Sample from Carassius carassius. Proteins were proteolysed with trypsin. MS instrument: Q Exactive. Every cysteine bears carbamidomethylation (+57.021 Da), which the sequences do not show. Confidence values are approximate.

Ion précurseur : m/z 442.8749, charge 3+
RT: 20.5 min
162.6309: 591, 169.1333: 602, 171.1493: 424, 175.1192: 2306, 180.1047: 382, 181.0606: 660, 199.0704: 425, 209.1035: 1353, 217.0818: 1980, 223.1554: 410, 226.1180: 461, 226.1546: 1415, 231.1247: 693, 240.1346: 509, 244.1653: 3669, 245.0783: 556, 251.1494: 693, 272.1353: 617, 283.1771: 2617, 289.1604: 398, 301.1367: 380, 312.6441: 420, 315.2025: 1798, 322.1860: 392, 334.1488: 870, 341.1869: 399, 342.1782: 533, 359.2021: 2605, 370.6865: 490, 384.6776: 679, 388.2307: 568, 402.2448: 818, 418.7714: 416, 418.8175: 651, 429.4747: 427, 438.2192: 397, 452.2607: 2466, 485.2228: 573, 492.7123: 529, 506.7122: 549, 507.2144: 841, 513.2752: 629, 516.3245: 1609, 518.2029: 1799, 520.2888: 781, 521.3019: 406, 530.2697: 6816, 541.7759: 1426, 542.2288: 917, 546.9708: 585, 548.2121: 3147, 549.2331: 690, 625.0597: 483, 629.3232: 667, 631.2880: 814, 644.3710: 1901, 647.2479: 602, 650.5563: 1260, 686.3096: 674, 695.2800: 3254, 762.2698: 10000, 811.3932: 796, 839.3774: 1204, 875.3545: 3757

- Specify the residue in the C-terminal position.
  K = lysine.

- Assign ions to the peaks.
  244.1653 -> y2; 315.2025 -> y3; 452.2607 -> y4; 283.1771 -> y5++; 541.7759 -> y9++; 245.0783 -> b2; 647.2479 -> b5; 762.2698 -> b6; 875.3545 -> b7; 506.7122 -> b8++; 542.2288 -> b9++; 226.1546 -> y2-H2O; 217.0818 -> a2; 322.1860 -> int(LHA); 518.2029 -> int(MRDD)

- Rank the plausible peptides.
  DEMRDDLHAPK [99%]

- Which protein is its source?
  Reticulon (LOC113112567, A0A6P6QKF8, Carassius auratus), residues 35 to 45; number of other genes with the same peptide: 1.

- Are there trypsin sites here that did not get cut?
  The sequence shows 1: after R4.

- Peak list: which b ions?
  b2, b5, b6, b7, b8 and b9.

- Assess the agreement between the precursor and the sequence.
  Since the calculated m/z is 442.8751, the error works out to -0.4 ppm.